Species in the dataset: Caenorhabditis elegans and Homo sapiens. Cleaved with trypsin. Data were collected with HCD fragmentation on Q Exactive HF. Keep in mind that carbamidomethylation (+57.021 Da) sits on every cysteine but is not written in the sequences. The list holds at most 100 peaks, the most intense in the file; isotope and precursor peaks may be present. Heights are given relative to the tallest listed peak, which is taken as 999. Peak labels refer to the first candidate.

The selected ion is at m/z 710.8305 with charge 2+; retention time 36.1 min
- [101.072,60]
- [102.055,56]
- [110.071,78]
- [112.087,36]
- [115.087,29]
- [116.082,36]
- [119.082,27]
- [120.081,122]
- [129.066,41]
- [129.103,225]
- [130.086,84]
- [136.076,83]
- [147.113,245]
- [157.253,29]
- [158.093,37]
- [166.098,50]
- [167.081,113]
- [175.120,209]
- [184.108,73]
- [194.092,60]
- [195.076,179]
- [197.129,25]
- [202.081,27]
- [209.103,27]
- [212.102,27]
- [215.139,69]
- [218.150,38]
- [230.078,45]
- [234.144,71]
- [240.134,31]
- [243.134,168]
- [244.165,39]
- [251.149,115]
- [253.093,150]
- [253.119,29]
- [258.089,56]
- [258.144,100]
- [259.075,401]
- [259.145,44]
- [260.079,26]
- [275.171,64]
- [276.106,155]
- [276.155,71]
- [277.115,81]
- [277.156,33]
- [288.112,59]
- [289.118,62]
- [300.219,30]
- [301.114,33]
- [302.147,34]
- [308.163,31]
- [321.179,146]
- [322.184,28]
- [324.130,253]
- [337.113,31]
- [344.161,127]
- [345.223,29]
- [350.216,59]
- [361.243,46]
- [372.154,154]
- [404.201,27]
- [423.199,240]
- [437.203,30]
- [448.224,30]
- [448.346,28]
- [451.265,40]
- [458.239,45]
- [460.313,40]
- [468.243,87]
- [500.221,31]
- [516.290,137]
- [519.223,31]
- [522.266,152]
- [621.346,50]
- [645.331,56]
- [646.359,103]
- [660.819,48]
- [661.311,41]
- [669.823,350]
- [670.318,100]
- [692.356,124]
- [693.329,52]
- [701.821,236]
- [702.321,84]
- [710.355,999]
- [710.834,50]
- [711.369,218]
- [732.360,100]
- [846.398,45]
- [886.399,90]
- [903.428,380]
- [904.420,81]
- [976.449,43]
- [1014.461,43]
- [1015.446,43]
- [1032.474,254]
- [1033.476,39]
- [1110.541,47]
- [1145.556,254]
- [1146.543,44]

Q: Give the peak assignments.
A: 175.120 y(1)+ +R, 345.223 y(3)+ +GL, 516.290 y(5)+ +GN, 645.331 y(6)+ +E, 732.360 y(7)+ +S, 846.398 y(8)+ +N, 903.428 y(9)+ +G, 1032.474 y(10)+ +E, 1145.556 y(11)+ +L, 276.106 b(2)+ +QM[Oxidation], 158.093 y(1)-NH3+, 886.399 y(9)-NH3+, 1014.461 y(10)-H2O+, 1015.446 y(10)-NH3+, 212.102 b(2)-CH4SO+, 258.089 b(2)-H2O+, 259.075 b(2)-NH3+, 372.154 b(3)-NH3+, 500.221 b(4)-H2O+, 101.072 a(1)+, 701.821 precursor-H2O++, 301.114 internal EGN, 102.055 immonium E, 112.087 immonium R-NH3, 260.079 b(2)-NH3+ M+1, 702.321 precursor-H2O++ M+1, 1033.476 y(10)+ M+1

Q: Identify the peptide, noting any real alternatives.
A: {"QM[Oxidation]LEGNSEGNGLR": 0.99}

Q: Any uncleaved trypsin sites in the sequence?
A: None.

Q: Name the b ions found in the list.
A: b2.